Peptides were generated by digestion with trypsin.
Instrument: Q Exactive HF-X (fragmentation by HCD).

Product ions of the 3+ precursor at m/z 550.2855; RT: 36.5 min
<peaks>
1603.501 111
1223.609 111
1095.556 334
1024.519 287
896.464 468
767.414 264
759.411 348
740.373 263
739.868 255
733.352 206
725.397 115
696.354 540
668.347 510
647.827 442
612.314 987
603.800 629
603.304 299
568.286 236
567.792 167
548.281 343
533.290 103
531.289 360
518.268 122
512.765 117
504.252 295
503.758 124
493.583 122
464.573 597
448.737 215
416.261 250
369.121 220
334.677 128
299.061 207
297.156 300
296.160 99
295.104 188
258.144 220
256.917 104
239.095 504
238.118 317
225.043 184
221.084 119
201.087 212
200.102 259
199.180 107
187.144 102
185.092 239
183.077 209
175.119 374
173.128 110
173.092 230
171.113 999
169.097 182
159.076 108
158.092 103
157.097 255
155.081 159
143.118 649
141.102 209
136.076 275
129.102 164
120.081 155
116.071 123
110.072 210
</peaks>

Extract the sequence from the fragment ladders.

A precursor at m/z 550.2855 with charge 3+ means a neutral mass of 1647.835 Da.

y series, C-terminal end first, starting from the mass of water plus a proton (19.018):
y1 175.119: +156.101 = R
y3 416.261: +241.142 = a gap that could be L/I + Q
y4 531.289: +115.028 = D
y5 668.347: +137.058 = H
y6 767.414: +99.067 = V
y7 896.464: +129.050 = E
y8 1024.519: +128.055 = Q
y9 1095.556: +71.037 = A
y10 1223.609: +128.053 = Q
Step from the final y ion to the whole peptide (MH+): 425.23 = residues not identified by this step

b series (read from the N-terminus; start 1.007, a proton):
b2 171.113: +170.106 = a gap that could be A + V, or G + L/I
b3 258.144: +87.031 = S

From b 258.144, y 1223.609 and the neutral mass: 168.10 = a gap that could be A + P

Result: <gap 170.106>S<gap 168.10>QAQEVHD<gap 241.142>R, incomplete where a mass is shown.

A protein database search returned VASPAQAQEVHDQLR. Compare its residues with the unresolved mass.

VA accounts for the 170.106 gap (calc. 170.106).
PA accounts for the 168.10 gap (calc. 168.090).
QL accounts for the 241.142 gap (calc. 241.143).
Calculated mass 1647.833 Da; observed 1647.835 Da.

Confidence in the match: 0.99
Peak annotations:
171.113 b2
612.314 y10^2
143.118 a2
603.800 y10-NH3^2
464.573 y12^3
696.354 y12^2
668.347 y5
896.464 y7
647.827 y11^2
175.119 y1
531.289 y4
548.281 y9^2
1095.556 y9
297.156 PAQ internal
603.304 y10-H2O^2
504.252 y8-NH3^2
1024.519 y8
767.414 y6
740.373 y13^2 iso1
200.102 AQ internal
739.868 y13^2
157.097 SP-CO internal
416.261 y3
185.092 SP internal
258.144 b3
448.737 y7^2
110.072 immonium H
141.102 PA-CO internal
169.097 PA internal
334.677 y5^2
503.758 y8-H2O^2
493.583 y13^3
512.765 y8^2
1223.609 y10
159.076 AS internal
158.092 y1-NH3